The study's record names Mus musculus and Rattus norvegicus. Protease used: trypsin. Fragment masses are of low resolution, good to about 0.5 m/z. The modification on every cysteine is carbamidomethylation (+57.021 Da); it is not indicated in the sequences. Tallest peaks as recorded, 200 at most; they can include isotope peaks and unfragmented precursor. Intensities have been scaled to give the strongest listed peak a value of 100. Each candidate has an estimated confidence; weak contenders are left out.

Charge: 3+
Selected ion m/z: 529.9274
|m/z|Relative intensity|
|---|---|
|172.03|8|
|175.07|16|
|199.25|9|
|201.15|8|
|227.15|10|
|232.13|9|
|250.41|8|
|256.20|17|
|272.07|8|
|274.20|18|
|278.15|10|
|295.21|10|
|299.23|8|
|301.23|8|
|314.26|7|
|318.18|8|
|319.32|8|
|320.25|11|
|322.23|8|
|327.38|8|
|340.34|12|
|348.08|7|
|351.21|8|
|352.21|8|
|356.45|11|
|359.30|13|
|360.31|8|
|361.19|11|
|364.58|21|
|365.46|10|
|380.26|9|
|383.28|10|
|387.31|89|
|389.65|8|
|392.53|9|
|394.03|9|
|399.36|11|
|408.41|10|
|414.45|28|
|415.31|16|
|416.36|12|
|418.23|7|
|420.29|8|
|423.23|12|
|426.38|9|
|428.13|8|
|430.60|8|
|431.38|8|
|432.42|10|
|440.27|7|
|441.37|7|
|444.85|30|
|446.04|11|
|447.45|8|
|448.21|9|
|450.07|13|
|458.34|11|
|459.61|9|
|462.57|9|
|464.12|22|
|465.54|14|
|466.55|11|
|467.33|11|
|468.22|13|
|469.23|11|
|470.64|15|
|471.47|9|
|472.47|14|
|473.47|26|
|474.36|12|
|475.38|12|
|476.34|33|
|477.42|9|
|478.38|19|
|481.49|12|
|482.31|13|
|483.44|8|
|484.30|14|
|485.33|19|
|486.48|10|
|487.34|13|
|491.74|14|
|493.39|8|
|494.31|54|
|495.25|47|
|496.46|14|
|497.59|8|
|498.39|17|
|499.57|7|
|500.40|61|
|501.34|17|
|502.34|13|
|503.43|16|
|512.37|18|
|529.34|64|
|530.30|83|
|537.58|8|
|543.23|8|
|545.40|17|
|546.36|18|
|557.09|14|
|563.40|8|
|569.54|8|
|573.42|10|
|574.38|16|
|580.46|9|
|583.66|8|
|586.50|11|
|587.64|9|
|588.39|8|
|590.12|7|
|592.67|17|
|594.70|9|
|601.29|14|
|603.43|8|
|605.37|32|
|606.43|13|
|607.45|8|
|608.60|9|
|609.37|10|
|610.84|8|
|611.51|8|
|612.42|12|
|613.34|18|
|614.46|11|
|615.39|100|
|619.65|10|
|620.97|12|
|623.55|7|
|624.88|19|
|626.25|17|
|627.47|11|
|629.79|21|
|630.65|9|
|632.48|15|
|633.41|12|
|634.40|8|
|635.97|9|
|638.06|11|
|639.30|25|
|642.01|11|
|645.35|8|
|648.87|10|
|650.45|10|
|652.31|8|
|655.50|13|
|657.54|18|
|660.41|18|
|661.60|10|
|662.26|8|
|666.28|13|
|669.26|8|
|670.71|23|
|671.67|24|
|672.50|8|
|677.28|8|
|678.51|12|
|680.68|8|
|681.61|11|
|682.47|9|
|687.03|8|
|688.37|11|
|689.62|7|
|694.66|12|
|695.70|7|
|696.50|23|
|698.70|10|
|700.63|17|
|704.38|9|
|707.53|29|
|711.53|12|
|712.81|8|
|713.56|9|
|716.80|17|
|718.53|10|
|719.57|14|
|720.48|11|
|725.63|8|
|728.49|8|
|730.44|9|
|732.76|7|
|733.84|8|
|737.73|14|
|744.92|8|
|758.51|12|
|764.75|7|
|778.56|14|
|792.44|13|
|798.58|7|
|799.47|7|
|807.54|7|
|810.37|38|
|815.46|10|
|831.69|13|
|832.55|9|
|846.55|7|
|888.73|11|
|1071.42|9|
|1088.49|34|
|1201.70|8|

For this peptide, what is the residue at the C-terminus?
It is arginine (R).

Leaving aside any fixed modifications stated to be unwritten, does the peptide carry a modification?
No.

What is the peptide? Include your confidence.
SSVSDYGNYDIIVR
Est. probability: 99%

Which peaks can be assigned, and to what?
b2 or y1 = 175.07, b3-18 or y2-18 = 256.20, y2 or b3 = 274.20, b4 = 361.19, y3 = 387.31, b5 = 476.34, b5 13C = 477.42, b9^2 = 487.34, y4 = 500.40, y4 13C = 501.34, b11^2 = 601.29, y10-18^2 = 605.37, y5 = 615.39, b6 = 639.30, y12^2 or b13^2 = 707.53, y6 = 778.56, b8 = 810.37, b10 = 1088.49

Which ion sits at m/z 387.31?
m/z 387.31: y3, the last 3 residues (IVR), charge 1+.

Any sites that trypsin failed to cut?
None.